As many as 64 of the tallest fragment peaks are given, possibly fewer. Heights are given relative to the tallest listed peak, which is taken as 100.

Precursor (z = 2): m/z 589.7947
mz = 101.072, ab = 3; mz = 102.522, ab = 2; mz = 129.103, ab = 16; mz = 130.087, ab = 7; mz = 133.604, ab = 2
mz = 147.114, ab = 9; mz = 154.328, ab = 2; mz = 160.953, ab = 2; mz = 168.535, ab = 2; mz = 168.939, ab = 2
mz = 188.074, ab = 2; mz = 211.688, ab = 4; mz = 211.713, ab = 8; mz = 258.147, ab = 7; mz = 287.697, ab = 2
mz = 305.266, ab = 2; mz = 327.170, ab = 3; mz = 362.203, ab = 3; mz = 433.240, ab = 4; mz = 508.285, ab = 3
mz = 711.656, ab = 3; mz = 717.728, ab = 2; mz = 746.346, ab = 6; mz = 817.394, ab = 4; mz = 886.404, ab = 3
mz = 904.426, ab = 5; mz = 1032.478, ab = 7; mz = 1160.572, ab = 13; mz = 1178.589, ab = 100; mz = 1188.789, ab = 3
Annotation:
immonium Q: 101.072
y1-H2O+: 129.103
y1-NH3+: 130.087
y1+: 147.114
y2-NH3+: 258.147
y3+: 362.203
y4+: 433.240
b6+: 746.346
b7+: 817.394
b8-H2O+: 886.404
b8+: 904.426
b9+: 1032.478
precursor+: 1178.589
Leading candidate: SRLEMEASQK
How sure: 90%
Not ruled out: nothing close
Modifications: none | Formula: C47H83N15O18S | Calculated mass: 1177.5761 Da | Mass error: -1.1 ppm | Backbone bonds with an ion: 4 of 9 | From protein: Protein GrpE (grpE, P15874) | Order not shown by the fragments: S1-E6

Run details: This sample is of Bacillus subtilis subsp. subtilis str. 168 origin. Experimental condition: strain: 168. The protease used was trypsin. The peptides were measured on Q Exactive.